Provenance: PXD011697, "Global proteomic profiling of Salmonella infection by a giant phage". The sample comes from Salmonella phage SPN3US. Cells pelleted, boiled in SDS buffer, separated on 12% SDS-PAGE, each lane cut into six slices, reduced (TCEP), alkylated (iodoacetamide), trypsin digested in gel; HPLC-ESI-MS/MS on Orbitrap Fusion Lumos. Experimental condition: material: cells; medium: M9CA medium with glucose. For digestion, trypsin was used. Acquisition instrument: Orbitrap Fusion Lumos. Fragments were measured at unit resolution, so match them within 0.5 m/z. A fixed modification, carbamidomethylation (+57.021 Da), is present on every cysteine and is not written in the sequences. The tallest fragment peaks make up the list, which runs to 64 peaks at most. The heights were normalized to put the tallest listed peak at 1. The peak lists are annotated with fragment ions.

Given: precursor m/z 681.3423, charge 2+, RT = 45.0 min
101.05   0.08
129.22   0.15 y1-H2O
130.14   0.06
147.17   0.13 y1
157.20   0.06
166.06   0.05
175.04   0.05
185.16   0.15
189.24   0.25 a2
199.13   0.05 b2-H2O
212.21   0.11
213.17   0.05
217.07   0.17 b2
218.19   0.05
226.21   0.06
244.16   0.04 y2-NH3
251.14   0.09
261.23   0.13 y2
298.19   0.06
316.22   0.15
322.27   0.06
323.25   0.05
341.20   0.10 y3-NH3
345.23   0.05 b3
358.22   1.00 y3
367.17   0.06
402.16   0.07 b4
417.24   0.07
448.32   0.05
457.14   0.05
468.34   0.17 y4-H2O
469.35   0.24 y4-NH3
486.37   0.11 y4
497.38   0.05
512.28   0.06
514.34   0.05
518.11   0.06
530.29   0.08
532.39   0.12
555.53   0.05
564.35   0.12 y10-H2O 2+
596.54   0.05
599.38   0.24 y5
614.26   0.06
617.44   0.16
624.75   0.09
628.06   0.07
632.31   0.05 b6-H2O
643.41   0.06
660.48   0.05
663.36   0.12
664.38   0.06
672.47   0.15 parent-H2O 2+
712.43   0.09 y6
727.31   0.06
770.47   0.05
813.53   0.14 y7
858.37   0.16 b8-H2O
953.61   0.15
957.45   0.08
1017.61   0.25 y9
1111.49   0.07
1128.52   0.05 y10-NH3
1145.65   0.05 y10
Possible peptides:
  SEQGM(ox)TLLQPNK: 0.99
Mods: oxidation on M5
Precursor mass error: +3.2 ppm
Intensity explained: 58%
Residues whose order the peaks leave open: S1-E2